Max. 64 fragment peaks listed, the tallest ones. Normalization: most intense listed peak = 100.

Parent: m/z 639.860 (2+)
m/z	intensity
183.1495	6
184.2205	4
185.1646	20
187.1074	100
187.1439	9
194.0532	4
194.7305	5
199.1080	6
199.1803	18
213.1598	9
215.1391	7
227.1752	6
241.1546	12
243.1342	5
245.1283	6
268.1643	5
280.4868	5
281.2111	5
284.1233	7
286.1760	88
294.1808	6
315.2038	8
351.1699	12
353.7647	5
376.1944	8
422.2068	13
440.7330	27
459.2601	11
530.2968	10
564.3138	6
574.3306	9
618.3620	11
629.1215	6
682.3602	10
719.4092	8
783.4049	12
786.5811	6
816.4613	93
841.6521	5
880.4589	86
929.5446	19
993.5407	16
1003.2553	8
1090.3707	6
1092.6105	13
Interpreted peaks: 351.1699 (y3) | 422.2068 (y4) | 682.3602 (y6) | 783.4049 (y7) | 880.4589 (y8) | 440.7330 (y8²⁺) | 993.5407 (y9) | 1092.6105 (y10) | 187.1074 (b2) | 286.1760 (b3) | 618.3620 (y6-CH4SO) | 719.4092 (y7-CH4SO) | 816.4613 (y8-CH4SO) | 929.5446 (y9-CH4SO) | 268.1643 (b3-H2O) | 185.1646 (int VL-CO) | 199.1080 (int PT) | 213.1598 (int VL) | 459.2601 (int LPTF) | 530.2968 (int PTFLA)
Possible peptides:
#1 SVVLPTFLAGM[Oxidation]K - 99%
Modified residues: oxidation on M11 | Elemental formula: C59H99N13O16S | Share of listed intensity explained: 77% | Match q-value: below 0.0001

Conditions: Organism of origin: Chlorobaculum tepidum TLS. The sample: material: whole cell lysate; time: 40 hours post incubation. The peptides result from digestion with trypsin. Fragmentation technique: HCD.